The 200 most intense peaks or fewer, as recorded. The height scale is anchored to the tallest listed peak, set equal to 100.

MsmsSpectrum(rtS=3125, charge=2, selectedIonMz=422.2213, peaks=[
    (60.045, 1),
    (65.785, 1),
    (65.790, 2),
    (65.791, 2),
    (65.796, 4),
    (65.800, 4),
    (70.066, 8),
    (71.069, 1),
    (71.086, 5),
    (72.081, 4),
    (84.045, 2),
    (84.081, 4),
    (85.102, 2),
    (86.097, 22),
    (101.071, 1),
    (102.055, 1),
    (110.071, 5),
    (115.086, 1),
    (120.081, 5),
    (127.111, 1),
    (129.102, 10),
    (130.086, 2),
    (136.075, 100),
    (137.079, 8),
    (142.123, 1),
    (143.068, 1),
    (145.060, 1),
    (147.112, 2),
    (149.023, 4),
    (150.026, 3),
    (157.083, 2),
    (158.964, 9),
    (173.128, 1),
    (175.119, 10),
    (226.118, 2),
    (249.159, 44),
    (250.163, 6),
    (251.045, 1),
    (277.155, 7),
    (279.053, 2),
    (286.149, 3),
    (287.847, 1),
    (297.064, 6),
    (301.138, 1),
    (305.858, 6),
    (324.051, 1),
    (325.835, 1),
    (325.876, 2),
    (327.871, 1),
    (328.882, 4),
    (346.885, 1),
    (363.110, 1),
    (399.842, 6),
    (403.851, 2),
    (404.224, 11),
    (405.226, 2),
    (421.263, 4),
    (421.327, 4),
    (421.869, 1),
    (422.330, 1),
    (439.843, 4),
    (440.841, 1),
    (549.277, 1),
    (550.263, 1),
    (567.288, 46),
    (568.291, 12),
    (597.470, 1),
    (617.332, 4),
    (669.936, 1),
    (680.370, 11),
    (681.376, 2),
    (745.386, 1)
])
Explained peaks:
136.075	imm(Y)
567.288	y5+
249.159	a2+
86.097	imm(L/I)
568.291	y5+ 13C
404.224	y4+
680.370	y6+
175.119	y1+
137.079	imm(Y) 13C
277.155	b2+
250.163	a2+ 13C
405.226	y4+ 13C
681.376	y6+ 13C
549.277	y5-H2O+
550.263	y5-NH3+
Hits:
  YLYATGR - probable
Modified residues: none | Formula: C39H58N10O11 | Monoisotopic mass: 842.4287 Da | Mass error: -0.7 ppm | Backbone bonds with an ion: 4 of 6 | Precursor neutral mass: 842.428 Da | Order taken from the database: A4-G6

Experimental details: The sample material stems from Arabidopsis thaliana. Conditions of this sample: material: seedling nuclei; time: 10 days old; treatment: GFP immunoprecipitation; extract: anti-GFP pull-down of cross-linked nuclear extract. Digestion enzyme: trypsin. Acquisition: HCD on Q Exactive.